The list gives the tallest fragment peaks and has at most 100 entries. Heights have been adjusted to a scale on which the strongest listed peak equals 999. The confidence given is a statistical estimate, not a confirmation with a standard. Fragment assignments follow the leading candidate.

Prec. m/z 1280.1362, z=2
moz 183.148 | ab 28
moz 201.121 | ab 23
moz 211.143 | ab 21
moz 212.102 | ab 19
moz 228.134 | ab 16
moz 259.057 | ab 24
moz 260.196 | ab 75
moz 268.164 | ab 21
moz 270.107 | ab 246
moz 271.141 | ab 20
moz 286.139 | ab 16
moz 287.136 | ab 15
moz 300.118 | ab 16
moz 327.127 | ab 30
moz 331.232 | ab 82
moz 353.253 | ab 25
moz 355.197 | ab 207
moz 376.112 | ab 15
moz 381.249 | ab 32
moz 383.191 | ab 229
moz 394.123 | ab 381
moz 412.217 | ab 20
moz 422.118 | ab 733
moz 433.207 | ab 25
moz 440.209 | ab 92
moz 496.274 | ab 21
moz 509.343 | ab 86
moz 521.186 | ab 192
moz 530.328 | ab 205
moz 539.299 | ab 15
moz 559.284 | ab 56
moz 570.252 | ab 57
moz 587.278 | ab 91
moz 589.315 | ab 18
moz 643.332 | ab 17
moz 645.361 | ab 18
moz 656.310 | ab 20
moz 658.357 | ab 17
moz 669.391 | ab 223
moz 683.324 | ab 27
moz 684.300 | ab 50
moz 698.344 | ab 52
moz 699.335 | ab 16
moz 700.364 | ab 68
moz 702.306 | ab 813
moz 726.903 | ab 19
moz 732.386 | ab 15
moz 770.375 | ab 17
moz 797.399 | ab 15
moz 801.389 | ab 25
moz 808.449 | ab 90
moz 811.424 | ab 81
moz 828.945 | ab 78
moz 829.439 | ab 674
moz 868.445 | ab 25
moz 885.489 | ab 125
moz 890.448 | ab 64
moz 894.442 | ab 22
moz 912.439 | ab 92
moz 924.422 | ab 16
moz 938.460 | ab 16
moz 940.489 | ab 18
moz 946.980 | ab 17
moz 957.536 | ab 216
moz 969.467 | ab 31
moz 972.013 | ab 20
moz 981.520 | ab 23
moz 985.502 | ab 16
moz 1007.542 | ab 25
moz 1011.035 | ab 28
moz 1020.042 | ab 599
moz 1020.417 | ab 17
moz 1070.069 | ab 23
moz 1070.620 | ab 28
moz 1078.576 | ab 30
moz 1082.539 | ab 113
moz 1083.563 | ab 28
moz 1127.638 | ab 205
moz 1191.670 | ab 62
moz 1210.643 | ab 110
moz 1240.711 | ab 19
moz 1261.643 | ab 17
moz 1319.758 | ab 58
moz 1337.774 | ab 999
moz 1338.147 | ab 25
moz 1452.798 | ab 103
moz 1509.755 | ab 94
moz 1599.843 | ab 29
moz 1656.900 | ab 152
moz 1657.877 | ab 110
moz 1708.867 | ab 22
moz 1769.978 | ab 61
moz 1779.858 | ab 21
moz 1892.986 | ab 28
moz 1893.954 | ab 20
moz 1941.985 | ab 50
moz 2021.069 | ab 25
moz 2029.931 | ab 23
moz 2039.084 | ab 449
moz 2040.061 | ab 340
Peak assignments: [(260.20, "y2"), (331.23, "y3"), (530.33, "y5"), (645.36, "y6"), (732.39, "y7"), (829.44, "y8"), (957.54, "y9"), (1070.62, "y10"), (1127.64, "y11"), (1240.71, "y12"), (1337.77, "y13"), (669.39, "y13(2+)"), (1452.80, "y14"), (726.90, "y14(2+)"), (1656.90, "y16"), (828.95, "y16(2+)"), (1769.98, "y17"), (885.49, "y17(2+)"), (2039.08, "y20"), (1020.04, "y20(2+)"), (259.06, "b2"), (422.12, "b3"), (521.19, "b4"), (2029.93, "b19"), (811.42, "y8-18"), (1319.76, "y13-18"), (2021.07, "y20-18"), (1011.04, "y20-18(2+)"), (394.12, "a3"), (183.15, "int PL-28"), (211.14, "int PL"), (268.16, "int PLG"), (270.11, "int PGD"), (271.14, "int AQA"), (286.14, "int GDI"), (300.12, "int PSD"), (381.25, "int PLGL"), (383.19, "int PGDI"), (433.21, "int DIGF"), (440.21, "int PGDIG"), (509.34, "int PLGLK"), (570.25, "int PSDAQA"), (587.28, "int PGDIGF")]
Interpretation: (+27.99)-DDYVPGDIGFDPLGLKPSDAQALK
Match confidence: moderate, 75%
Also possible: anything else (very weak, 25%)

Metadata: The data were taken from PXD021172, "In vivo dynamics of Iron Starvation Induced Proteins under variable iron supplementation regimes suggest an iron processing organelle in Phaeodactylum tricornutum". Material from Phaeodactylum tricornutum was analysed. Sample details: material: cells. Proteins were proteolysed with trypsin. Run on Q Exactive Plus.